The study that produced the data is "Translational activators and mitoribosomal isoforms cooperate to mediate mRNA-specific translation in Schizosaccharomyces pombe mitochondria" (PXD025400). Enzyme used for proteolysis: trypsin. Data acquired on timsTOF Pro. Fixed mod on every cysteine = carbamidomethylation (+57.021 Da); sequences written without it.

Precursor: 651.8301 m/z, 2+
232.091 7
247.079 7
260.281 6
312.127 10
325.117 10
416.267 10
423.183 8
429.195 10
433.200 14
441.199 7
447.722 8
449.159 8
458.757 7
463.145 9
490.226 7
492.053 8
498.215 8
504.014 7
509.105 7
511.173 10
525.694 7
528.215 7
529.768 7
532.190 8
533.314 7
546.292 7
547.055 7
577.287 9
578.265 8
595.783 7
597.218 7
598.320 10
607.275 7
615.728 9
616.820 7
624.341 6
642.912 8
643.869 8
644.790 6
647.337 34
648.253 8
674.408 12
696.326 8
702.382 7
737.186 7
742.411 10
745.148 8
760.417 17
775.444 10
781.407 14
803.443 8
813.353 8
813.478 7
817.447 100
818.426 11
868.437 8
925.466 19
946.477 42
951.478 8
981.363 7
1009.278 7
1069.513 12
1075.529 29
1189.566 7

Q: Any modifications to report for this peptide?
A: The answer is no.

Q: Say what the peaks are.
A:
y3 433.200
y4 546.292
y5 647.337
y6 760.417
y7 817.447
y8 946.477
y9 1075.529
y10 1189.566
y6-H2O 742.411
int(EEGI) 429.195

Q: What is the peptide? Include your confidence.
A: LNEEGITLEER, very strong

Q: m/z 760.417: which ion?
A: The peak at m/z 760.417 is assigned to y6, which represents the last 6 residues (ITLEER), charge 1+.